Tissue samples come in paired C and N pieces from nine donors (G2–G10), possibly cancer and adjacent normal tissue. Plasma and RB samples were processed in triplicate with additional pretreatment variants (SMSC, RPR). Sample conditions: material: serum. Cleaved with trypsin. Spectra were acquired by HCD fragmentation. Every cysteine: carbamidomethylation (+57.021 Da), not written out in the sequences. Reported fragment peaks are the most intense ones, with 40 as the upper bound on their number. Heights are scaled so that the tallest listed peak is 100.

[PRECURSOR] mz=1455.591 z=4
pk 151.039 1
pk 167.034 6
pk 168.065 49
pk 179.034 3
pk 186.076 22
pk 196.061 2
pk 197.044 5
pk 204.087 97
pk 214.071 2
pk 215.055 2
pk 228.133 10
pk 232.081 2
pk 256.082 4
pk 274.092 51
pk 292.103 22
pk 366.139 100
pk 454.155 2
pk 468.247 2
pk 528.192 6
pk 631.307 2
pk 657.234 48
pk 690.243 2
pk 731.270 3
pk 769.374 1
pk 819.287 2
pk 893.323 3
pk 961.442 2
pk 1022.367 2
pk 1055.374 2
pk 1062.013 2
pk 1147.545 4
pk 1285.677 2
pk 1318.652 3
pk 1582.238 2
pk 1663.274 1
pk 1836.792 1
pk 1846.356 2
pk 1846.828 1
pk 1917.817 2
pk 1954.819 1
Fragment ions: none made
Interpretation: no peptide assigned
Observed mass: 5818.335 Da